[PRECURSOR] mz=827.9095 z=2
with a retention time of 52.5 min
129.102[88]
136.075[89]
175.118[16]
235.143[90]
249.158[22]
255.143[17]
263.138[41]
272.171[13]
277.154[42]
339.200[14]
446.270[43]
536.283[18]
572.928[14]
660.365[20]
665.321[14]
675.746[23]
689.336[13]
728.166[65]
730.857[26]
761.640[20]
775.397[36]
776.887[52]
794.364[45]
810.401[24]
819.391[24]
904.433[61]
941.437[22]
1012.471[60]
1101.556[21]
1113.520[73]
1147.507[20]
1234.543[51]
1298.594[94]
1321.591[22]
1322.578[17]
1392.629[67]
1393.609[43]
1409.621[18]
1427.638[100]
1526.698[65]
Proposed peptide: KVEGQTAFEETYPR (prob. 0.99)
Elemental formula: C73H111N19O25 | Calculated mass: 1653.7999 Da | Precursor error: +2.8 ppm | Explained intensity: 42% | Backbone bonds with an ion: 11 of 13 | Precursor neutral mass: 1653.804 Da
Fragment assignments:
* 136.075 = Imm-Y
* 175.118 = y1
* 255.143 = y2-NH3
* 272.171 = y2
* 339.200 = b3-H2O
* 536.283 = y4
* 665.321 = y5
* 794.364 = y6
* 819.391 = precursor-NH3++
* 941.437 = y7
* 1012.471 = y8
* 1113.520 = y9
* 1298.594 = y11
* 1409.621 = y12-H2O
* 1427.638 = y12
* 1526.698 = y13

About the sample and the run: The sample was obtained from Mytilus edulis. Cleavage enzyme: trypsin. Acquisition was done on Q Exactive.